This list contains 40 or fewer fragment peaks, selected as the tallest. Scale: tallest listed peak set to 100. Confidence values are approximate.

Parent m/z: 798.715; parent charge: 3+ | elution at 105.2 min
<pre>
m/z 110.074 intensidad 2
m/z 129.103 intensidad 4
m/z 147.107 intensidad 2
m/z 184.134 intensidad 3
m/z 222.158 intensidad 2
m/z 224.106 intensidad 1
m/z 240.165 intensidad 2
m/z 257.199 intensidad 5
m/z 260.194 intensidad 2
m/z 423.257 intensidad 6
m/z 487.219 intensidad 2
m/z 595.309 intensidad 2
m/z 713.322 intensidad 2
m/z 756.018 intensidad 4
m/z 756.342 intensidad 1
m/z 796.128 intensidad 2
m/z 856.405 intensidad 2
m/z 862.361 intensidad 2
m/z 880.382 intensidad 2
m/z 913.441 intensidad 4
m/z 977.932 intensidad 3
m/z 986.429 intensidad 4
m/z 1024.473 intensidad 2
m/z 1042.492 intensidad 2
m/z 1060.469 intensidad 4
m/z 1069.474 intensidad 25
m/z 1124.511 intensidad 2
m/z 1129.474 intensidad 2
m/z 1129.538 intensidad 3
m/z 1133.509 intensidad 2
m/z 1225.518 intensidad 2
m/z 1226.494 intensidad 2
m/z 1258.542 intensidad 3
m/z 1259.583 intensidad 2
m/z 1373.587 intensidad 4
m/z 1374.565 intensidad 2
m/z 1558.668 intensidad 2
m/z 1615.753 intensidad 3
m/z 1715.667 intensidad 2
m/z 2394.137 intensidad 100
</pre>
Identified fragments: 110.074 = imm(H), 129.103 = b2^2, 257.199 = b2, 260.194 = y2, 423.257 = y3, 595.309 = y5, 713.322 = y22^3, 756.018 = y23^3, 856.405 = y8, 913.441 = y9, 977.932 = b21-NH3^2, 986.429 = b21^2, 1024.473 = y10-H2O, 1042.492 = y10, 1060.469 = y22-H2O^2, 1069.474 = y22^2, 1124.511 = b23^2, 1129.538 = y11, 1133.509 = y23^2, 1258.542 = y12, 1373.587 = y13, 1615.753 = y16, 2394.137 = precursor
First choice: KKPSGGSHGGKDESEGGGFGDYLK (confident, 99%)
Modified residues: none; Intensity explained: 87%; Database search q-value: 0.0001; Order taken from the database: P3-H8, G9-K11, G17-F19, G20-D21

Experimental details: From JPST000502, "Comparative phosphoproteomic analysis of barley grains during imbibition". Recorded for this sample: organism: Hordeum vulgare; strain: Golden Promise; material: embryo; extract: phosphopeptide enrichment (HAMMOC, titania). Digestion enzyme: trypsin. MS instrument: TripleTOF 5600.